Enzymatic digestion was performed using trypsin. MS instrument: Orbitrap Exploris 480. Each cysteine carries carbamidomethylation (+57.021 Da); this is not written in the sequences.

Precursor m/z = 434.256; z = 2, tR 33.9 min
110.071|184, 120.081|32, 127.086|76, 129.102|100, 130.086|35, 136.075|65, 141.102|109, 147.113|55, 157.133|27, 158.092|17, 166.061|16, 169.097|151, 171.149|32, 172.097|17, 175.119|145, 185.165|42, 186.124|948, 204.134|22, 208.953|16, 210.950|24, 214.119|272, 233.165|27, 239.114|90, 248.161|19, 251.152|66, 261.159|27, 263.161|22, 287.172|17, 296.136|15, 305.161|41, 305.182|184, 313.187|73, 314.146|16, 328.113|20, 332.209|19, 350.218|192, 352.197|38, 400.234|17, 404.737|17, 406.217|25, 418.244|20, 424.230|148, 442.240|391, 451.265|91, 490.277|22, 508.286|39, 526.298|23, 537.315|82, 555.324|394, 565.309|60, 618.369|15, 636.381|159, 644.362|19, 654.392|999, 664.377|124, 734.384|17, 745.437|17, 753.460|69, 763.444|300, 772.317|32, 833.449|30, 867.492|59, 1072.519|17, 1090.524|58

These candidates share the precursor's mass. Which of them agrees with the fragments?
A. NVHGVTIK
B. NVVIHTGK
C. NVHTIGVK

Option B. Matched b and y fragment ions: 4 for A, 10 for B and 5 for C.

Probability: 99%
Fragment assignments: 110.07 immonium H, 129.10 y1-H2O, 130.09 y1-NH3, 147.11 y1, 186.12 a2, 204.13 y2, 214.12 b2, 239.11 internal HT, 251.15 internal IH, 287.17 y3-H2O, 296.14 internal HTG, 305.18 y3, 313.19 b3, 350.22 internal VIH, 352.20 b7-H2O^2, 424.23 y4-H2O, 442.24 y4, 451.27 internal VIHT, 537.32 y5-H2O, 555.32 y5, 636.38 y6-H2O, 654.39 y6, 664.38 b6, 753.46 y7